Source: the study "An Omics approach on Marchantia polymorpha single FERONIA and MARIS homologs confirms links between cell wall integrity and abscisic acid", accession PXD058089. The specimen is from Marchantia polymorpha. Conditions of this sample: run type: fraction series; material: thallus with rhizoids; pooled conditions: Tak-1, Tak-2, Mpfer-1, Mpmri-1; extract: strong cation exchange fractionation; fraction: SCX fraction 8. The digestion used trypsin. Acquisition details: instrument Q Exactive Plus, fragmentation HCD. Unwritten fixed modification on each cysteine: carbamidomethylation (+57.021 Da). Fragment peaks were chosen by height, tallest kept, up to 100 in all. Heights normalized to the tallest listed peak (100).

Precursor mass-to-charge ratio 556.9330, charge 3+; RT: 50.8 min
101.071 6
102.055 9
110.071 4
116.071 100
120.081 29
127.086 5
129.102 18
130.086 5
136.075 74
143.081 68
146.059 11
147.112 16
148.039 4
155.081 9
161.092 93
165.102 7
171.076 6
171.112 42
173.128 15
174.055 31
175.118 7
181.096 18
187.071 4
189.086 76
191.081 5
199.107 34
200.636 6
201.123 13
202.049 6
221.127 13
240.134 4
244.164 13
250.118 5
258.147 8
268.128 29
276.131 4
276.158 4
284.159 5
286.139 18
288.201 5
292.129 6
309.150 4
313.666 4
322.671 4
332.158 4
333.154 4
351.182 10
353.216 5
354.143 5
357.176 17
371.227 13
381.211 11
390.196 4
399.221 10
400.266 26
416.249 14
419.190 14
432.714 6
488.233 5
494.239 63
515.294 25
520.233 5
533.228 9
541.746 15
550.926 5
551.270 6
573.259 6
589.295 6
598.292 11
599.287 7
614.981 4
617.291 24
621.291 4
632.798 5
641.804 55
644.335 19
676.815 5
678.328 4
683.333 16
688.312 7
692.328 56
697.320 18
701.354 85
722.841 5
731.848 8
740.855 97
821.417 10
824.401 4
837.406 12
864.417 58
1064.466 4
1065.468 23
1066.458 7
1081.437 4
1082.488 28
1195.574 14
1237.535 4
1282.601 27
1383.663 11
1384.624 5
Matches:
  STPTSIW(+31.99)YGEDRPK - fairly confident, 90%
Modifications: dioxidation on W7
Theoretical neutral mass: 1667.7791 Da
Precursor error: -1.2 ppm
Matched intensity: 69%
Backbone bonds with an ion: 12 of 13
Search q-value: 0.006
Precursor neutral mass: 1667.777 Da
Peaks accounted for:
m/z 740.855: y12 2+
m/z 161.092: a2
m/z 701.354: y6
m/z 189.086: b2
m/z 136.075: imm Y
m/z 494.239: y12 3+
m/z 864.417: y7
m/z 692.328: y11 2+
m/z 641.804: y10 2+
m/z 171.112: internal TP-CO
m/z 199.107: internal TP
m/z 268.128: b3-H2O
m/z 1082.488: y8
m/z 1282.601: y10
m/z 400.266: y3
m/z 515.294: y4
m/z 617.291: internal PTSIW(+31.99)
m/z 1065.468: y8-NH3
m/z 644.335: y5
m/z 181.096: internal TP-H2O
m/z 129.102: y1-H2O
m/z 286.139: b3
m/z 147.112: y1
m/z 541.746: y8 2+
m/z 173.128: internal SI-CO
m/z 419.190: internal SIW(+31.99)
m/z 1195.574: y9
m/z 201.123: internal SI
m/z 244.164: y2
m/z 598.292: y9 2+
m/z 1383.663: y11
m/z 399.221: internal PTSI
m/z 351.182: y6 2+
m/z 533.228: y8-NH3 2+
m/z 102.055: imm E
m/z 258.147: y4 2+
m/z 731.848: y12-H2O 2+
m/z 200.636: y3 2+
m/z 432.714: y7 2+
m/z 171.076: b2-H2O
m/z 550.926: prec-H2O 3+
m/z 130.086: y1-NH3
m/z 632.798: y10-H2O 2+
m/z 187.071: internal GE
m/z 332.158: internal IW(+31.99)
m/z 313.666: y5-H2O 2+
m/z 1064.466: y8-H2O
m/z 322.671: y5 2+